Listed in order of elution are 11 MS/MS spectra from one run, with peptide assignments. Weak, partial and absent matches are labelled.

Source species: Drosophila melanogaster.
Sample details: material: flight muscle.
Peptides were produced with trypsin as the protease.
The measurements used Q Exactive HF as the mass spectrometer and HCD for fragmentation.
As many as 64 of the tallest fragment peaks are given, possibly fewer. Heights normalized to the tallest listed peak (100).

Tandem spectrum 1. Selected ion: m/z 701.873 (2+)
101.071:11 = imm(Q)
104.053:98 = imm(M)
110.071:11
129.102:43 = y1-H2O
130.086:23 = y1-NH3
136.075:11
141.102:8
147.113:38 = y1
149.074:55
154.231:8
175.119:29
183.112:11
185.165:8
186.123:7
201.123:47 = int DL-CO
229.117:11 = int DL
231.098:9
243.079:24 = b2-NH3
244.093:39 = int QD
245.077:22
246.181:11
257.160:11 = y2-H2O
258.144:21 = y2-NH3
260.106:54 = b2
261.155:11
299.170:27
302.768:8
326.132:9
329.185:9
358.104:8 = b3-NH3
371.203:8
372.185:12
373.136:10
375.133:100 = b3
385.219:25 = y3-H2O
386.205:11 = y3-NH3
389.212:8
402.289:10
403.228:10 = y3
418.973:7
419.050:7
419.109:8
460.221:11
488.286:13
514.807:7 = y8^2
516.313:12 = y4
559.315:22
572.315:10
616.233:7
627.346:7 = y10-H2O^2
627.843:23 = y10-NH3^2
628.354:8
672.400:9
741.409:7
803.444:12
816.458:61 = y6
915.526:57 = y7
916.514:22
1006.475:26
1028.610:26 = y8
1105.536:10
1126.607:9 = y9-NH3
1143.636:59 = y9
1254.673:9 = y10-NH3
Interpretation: MQDLVDK[Carbamidomethyl]LQQK
Chance of being right: 0.70
Also possible: none
Precursor neutral mass: 1401.731 Da

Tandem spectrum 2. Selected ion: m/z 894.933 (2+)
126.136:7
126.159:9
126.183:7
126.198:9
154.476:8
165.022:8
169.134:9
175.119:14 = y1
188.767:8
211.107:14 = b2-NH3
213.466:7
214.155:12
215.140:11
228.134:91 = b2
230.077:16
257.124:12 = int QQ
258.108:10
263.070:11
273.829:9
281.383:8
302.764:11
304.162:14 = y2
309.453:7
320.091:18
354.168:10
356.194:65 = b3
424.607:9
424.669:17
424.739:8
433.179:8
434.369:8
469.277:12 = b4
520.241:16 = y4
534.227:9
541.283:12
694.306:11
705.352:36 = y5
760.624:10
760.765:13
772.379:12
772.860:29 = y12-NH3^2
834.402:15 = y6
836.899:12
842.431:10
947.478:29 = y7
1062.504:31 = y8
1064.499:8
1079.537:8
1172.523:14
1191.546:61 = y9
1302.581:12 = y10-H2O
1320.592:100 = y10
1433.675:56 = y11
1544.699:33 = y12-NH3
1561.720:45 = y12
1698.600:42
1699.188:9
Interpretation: VQQIEEDLEK[Carbamidomethyl]SEER
Chance of being right: 0.75
Also possible: none
Precursor neutral mass: 1787.851 Da

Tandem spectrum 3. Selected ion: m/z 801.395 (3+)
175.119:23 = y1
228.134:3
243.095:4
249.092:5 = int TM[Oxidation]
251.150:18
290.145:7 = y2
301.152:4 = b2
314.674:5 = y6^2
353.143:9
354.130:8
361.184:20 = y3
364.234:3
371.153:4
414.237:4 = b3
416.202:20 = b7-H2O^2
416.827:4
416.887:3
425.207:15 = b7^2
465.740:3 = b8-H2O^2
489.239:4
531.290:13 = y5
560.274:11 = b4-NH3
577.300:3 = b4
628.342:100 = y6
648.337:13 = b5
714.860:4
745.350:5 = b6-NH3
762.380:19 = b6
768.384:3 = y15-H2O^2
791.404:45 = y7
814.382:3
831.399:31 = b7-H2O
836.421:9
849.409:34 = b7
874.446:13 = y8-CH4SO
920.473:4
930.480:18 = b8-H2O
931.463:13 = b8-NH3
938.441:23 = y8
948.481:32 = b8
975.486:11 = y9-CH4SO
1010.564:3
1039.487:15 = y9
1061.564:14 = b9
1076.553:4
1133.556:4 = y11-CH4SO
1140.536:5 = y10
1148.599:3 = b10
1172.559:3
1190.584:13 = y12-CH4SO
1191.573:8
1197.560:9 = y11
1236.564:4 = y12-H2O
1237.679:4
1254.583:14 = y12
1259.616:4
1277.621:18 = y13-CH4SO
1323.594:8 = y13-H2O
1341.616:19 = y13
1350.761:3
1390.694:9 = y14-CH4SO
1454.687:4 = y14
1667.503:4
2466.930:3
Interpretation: [Carbamidomethyl]-KDLYANSVLSGGTTM[Oxidation]YPGIADR
Chance of being right: 0.50
Also possible: K[Carbamidomethyl]DLYANSVLSGGTTM[Oxidation]YPGIADR, probability 0.25
Too few site-determining ions to place the modification firmly.
Precursor neutral mass: 2401.163 Da

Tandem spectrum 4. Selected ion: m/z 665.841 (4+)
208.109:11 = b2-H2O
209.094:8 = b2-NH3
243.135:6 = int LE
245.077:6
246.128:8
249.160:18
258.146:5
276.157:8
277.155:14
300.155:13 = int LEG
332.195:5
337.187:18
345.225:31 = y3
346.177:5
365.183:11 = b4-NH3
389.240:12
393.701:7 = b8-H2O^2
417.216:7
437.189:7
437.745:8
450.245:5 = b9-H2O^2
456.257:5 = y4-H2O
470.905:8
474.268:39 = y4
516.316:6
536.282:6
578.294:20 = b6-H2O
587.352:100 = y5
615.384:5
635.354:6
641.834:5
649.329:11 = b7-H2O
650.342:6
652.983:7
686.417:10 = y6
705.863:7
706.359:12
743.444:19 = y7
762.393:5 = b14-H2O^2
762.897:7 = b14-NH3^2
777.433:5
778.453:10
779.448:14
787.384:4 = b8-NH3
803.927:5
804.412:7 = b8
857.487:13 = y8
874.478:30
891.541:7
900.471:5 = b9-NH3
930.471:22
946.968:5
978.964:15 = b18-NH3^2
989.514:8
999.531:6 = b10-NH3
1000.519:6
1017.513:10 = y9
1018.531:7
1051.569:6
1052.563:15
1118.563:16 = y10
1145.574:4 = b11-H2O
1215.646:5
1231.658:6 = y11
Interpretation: QPGVVDAHLVM[Oxidation]HQLTC[Carbamidomethyl]NGVLEGIR as its M+1 isotope
Chance of being right: 0.85
Also possible: none
Mods: oxidation on M11 and carbamidomethylation on C16
Matched intensity: 54%
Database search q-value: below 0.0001
Precursor neutral mass: 2659.335 Da (M+1 peak)

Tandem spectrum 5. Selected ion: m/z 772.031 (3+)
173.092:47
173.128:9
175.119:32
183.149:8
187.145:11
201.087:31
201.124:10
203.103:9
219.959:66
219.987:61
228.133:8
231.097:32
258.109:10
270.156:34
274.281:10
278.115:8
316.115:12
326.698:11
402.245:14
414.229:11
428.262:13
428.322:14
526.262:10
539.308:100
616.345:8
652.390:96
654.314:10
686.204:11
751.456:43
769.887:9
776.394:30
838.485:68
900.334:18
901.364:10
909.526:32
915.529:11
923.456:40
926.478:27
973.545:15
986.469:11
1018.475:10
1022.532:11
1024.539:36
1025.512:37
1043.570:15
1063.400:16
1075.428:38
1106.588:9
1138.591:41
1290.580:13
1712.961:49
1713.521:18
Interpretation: none found
Precursor neutral mass: 2313.071 Da

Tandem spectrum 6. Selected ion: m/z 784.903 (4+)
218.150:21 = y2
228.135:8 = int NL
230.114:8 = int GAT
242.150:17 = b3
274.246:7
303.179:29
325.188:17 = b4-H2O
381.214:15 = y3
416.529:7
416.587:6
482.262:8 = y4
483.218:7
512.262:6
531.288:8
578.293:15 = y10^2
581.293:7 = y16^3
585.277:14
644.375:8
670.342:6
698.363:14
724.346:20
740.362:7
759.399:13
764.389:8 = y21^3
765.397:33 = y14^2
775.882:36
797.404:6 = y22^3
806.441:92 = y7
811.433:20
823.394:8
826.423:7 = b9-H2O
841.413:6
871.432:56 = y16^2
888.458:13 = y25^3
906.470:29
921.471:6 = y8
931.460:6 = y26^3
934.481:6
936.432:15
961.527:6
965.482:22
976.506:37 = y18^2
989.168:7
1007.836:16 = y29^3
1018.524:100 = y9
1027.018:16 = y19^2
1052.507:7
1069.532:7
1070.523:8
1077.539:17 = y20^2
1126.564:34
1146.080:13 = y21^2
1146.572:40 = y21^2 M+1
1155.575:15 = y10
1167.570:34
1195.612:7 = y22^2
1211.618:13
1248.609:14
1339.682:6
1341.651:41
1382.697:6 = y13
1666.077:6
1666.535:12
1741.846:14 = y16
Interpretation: LGATESSVVHTTPLPDFGGLHPDPNLTYAK as its M+2 isotope
Chance of being right: 0.99
Also possible: none
Mods: none
Matched intensity: 56%
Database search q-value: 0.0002
Precursor neutral mass: 3135.583 Da (M+2 peak)

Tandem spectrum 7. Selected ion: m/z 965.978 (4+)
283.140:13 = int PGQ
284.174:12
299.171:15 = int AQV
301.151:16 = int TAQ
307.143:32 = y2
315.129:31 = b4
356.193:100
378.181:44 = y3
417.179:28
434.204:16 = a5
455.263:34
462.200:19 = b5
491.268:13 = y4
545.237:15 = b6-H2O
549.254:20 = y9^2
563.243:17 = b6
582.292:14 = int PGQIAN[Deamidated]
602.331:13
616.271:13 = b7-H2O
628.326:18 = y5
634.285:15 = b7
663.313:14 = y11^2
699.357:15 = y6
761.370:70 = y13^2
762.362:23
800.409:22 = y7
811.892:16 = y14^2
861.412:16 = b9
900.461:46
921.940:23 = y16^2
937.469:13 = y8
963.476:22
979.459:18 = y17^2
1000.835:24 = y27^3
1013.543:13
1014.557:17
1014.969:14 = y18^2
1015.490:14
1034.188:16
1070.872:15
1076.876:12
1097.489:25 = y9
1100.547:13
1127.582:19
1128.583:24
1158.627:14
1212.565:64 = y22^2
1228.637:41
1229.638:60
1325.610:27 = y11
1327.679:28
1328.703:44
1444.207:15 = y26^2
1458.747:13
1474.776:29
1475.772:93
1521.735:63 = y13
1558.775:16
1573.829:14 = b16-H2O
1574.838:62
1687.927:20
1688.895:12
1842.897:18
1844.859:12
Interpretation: GAADFTAQVIVLNHPGQIAN[Deamidated]GYTPVLDC[Carbamidomethyl]HTAHIAC[Carbamidomethyl]K
Chance of being right: 0.98
Also possible: none
Mods: deamidation on N20, carbamidomethylation on C28 and carbamidomethylation on C35
Matched intensity: 46%
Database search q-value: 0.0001
Precursor neutral mass: 3859.883 Da

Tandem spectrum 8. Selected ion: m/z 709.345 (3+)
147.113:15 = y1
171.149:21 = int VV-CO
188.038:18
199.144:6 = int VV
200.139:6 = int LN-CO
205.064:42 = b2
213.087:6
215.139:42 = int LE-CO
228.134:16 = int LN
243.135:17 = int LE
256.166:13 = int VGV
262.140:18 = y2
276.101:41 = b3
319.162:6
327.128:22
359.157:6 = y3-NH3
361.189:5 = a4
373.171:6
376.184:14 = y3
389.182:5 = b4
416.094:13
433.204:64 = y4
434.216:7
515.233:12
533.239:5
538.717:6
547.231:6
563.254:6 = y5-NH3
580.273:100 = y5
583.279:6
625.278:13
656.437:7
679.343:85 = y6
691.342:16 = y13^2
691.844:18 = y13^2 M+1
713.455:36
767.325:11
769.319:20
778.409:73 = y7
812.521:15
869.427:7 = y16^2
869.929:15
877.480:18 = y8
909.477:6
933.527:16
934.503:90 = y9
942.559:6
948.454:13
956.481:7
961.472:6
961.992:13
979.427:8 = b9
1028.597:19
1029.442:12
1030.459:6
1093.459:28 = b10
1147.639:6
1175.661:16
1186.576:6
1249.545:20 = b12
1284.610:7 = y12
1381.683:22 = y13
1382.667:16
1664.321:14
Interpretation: GM[Oxidation]ALNLEPDNVGVVVFGNDK and a sodium ion in place of a proton (+21.982 Da), position not fixed by the fragments
Chance of being right: 0.90
Also possible: none
Precursor neutral mass: 2125.013 Da

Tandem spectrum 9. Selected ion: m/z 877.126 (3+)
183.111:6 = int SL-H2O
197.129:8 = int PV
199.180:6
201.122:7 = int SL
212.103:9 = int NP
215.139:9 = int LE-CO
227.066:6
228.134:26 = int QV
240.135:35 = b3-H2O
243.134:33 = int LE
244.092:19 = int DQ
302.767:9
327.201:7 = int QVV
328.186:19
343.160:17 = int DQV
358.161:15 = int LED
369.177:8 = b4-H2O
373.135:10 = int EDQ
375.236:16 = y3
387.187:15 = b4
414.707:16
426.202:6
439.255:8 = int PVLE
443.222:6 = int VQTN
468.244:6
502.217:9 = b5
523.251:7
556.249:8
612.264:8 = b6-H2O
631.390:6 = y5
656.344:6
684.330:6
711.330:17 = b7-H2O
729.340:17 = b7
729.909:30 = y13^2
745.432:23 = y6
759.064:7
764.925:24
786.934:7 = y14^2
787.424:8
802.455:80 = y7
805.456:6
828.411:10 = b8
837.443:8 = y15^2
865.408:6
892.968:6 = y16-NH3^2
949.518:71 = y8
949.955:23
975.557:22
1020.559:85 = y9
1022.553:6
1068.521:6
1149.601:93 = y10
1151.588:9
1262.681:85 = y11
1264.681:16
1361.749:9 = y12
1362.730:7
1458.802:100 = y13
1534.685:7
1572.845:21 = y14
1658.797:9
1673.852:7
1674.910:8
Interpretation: GSLEDQVVQTNPVLEAFGNAK[Carbamidomethyl]TVR
Chance of being right: 0.75
Also possible: none
Precursor neutral mass: 2628.356 Da

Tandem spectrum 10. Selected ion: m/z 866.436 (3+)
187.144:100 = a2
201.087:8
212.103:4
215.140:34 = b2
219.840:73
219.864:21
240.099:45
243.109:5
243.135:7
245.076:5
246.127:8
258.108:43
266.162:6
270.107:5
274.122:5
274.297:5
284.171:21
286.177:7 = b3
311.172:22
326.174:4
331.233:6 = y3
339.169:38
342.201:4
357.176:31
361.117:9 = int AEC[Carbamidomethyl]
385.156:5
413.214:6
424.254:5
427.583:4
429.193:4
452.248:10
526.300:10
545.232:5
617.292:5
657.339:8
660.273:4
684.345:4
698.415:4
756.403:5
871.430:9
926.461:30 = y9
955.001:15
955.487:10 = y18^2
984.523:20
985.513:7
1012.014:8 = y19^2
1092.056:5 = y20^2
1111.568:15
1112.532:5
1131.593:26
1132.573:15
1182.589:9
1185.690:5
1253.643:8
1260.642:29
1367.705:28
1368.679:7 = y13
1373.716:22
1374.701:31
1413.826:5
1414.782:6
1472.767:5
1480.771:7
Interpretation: TIAEC[Carbamidomethyl]LADELINAAK[Carboxymethyl]GSSNSYAIK
Chance of being right: 0.35
Also possible: none
Precursor neutral mass: 2596.286 Da

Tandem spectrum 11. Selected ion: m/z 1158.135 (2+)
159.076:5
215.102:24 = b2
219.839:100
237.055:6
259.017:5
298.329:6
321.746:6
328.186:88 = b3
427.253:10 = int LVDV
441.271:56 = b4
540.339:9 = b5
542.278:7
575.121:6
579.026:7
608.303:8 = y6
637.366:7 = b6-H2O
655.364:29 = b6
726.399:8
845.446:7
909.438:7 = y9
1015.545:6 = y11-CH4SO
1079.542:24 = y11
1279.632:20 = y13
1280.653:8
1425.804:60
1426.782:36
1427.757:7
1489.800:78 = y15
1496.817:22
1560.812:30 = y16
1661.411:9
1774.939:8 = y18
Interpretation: DVLLVDVAPLSLGIETAGGVM[Oxidation]TK as its M+1 isotope
Chance of being right: 0.99
Also possible: none
Mods: oxidation on M21
Matched intensity: 57%
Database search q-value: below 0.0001
Precursor neutral mass: 2314.255 Da (M+1 peak)